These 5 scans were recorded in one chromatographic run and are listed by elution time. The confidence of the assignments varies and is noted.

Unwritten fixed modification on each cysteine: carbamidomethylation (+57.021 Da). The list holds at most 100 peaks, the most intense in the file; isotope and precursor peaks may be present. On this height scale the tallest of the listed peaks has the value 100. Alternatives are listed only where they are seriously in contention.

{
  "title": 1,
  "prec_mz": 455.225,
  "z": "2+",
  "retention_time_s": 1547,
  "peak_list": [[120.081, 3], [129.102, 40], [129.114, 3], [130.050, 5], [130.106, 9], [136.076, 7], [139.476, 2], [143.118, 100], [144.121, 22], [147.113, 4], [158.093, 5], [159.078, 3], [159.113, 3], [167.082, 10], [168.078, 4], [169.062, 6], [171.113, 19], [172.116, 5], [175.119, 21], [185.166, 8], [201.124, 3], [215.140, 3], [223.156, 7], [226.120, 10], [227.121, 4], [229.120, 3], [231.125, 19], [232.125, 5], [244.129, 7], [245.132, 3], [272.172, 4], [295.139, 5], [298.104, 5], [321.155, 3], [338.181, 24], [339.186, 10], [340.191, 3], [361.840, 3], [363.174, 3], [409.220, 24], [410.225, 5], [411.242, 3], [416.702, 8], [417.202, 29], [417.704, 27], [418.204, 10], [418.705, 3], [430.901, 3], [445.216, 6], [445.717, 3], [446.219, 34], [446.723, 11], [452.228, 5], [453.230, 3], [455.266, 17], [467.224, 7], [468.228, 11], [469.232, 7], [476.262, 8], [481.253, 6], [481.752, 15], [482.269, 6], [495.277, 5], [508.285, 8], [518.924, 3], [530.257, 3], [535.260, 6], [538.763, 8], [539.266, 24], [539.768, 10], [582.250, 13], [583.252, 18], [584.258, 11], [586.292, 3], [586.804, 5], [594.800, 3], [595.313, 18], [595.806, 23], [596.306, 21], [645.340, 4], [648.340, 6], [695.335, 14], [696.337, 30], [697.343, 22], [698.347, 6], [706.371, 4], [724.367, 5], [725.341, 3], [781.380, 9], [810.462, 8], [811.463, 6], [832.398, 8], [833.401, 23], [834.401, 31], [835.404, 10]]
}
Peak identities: y1 at 175.119; y3 at 409.220; y4 at 508.285; y5 at 595.313; y6 at 724.367; y7 at 781.380; b2-H2O at 168.078; b2-NH3 at 169.062; b3-NH3 at 298.104; a2 at 158.093; precursor-H2O^2+ at 446.219; imm F at 120.081; imm R at 129.114; y3 isotope at 410.225; precursor-H2O^2+ isotope at 446.723
Interpretation: QGESVSFR [0.95]
Mods: none
Bonds covered: 6 of 7
Precursor neutral mass: 908.435 Da

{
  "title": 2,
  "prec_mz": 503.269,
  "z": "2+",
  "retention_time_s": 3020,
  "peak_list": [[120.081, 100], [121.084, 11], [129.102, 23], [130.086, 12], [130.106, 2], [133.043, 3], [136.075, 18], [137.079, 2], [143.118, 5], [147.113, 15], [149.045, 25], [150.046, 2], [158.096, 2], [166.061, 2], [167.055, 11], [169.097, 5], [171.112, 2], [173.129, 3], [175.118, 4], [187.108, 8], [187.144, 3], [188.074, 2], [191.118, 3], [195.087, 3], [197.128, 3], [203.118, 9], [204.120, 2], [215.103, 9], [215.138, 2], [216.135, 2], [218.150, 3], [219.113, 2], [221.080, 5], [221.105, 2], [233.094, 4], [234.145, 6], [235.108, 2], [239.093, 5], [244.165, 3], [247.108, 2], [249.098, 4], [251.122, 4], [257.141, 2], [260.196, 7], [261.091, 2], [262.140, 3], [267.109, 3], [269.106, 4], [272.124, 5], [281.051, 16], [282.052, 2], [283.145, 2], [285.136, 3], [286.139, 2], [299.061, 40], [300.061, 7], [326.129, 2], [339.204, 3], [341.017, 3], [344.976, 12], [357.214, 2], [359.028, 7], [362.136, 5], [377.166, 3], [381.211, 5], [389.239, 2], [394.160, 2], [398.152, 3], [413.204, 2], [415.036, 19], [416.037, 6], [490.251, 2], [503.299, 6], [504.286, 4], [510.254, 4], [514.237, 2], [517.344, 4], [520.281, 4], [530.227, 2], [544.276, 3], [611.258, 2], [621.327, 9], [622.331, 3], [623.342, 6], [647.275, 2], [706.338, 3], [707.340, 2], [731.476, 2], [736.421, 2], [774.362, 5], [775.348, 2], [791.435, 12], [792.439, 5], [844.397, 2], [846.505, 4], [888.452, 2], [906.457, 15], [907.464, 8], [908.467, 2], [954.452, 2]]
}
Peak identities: y1 at 147.113; y2 at 260.196; y3 at 389.239; y4 at 520.281; y5 at 621.327; y7 at 791.435; y8 at 906.457; b2 at 215.103; b3 at 272.124; y1-H2O at 129.102; y1-NH3 at 130.086; y8-H2O at 888.452; a2 at 187.108; y1-H2O isotope at 130.106; y5 isotope at 622.331; y7 isotope at 792.439; y8 isotope at 907.464; y8 2nd isotope at 908.467
Interpretation: VDGLTMEIK [0.99]
Mods: none
Bonds covered: 8 of 8
Precursor neutral mass: 1004.523 Da

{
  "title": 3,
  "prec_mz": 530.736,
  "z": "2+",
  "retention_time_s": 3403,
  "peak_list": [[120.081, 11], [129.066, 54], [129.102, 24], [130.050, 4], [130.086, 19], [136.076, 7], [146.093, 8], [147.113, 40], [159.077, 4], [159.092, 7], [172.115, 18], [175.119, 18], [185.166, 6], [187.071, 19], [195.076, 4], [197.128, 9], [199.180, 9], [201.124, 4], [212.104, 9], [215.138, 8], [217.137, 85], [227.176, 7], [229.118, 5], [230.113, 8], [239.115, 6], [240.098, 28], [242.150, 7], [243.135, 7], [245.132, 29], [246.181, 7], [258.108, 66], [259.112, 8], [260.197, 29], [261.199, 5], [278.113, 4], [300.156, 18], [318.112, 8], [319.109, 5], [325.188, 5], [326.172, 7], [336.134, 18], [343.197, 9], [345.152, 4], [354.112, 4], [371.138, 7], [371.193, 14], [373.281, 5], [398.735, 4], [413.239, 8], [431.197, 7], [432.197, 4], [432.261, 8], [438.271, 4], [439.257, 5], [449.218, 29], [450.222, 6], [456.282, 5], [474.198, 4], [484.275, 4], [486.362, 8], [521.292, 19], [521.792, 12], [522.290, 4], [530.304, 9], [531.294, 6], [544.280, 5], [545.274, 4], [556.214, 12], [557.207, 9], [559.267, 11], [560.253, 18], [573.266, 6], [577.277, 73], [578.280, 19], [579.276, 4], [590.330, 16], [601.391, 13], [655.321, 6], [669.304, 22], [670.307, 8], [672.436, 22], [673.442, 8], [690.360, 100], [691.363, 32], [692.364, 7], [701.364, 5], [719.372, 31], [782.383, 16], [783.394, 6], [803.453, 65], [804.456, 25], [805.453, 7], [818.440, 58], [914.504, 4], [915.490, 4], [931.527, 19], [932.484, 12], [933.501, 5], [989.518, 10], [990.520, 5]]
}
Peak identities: none
Interpretation: none found
Precursor neutral mass: 1059.457 Da

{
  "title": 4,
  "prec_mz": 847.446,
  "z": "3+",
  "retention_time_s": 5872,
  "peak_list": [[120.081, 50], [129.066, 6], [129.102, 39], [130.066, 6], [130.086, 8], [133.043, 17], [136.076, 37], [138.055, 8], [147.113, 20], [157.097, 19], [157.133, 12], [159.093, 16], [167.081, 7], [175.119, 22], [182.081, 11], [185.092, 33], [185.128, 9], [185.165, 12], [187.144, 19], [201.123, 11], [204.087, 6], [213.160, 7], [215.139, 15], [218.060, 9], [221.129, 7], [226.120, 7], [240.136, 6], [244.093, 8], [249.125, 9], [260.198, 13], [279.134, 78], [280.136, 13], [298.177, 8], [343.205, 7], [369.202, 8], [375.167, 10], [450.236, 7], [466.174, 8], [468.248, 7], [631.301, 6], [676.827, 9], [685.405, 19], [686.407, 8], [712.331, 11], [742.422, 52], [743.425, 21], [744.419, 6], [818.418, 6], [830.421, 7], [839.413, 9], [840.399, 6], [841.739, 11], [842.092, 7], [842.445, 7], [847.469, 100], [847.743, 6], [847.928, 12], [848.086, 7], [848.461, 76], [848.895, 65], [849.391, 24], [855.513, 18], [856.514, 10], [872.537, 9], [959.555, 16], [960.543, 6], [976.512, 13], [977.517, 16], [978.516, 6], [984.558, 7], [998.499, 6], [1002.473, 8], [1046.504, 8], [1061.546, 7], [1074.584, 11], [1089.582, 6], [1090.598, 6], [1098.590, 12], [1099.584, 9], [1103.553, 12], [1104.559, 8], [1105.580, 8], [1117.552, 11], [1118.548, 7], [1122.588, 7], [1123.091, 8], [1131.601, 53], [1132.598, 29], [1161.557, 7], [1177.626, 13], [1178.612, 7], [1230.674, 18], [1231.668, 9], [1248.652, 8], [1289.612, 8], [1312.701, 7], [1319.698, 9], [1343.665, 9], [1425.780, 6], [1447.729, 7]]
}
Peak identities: none
Interpretation: not identified
Precursor neutral mass: 2539.316 Da
A peptide near this m/z would explain some peaks: FTGCVGDSGSLNAAVLK, 2+, precursor 848.42. Ions: y1 at 147.113; b2 at 249.125; y2 at 260.198; b4 at 466.174; y10 at 959.555; y11 at 1074.584; y12 at 1131.601; y13 at 1230.674; y15 at 1447.729

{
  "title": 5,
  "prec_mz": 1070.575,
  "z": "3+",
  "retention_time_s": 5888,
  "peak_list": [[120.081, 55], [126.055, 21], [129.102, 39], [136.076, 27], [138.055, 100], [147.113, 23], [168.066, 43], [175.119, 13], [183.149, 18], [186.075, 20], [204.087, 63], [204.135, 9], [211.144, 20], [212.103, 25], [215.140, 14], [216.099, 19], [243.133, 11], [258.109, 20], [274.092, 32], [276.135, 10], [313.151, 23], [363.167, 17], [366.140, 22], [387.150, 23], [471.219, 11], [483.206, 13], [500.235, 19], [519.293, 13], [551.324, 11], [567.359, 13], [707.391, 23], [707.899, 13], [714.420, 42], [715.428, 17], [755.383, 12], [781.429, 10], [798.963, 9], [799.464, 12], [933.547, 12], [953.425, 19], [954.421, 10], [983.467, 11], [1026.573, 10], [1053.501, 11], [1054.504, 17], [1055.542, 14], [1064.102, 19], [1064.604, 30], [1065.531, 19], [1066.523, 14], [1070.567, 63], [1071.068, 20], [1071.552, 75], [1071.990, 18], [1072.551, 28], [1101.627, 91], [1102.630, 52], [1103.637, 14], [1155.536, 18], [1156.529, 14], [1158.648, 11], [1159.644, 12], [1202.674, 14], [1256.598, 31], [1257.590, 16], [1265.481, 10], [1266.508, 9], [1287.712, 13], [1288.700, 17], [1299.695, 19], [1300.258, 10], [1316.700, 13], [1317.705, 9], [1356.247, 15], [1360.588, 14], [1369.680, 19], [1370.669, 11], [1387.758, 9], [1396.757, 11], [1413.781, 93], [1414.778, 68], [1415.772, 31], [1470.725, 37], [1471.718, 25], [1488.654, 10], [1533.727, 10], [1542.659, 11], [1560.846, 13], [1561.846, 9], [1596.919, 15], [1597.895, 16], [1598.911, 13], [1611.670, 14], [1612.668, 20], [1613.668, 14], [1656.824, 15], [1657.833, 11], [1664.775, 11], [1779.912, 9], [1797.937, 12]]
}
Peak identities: none
Interpretation: none found
Precursor neutral mass: 3208.703 Da

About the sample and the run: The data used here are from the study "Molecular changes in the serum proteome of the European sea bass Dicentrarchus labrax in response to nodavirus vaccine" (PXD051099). Source organism: Dicentrarchus labrax. Experimental condition: material: blood serum. Enzyme: trypsin. Instrument used: Orbitrap Exploris 480.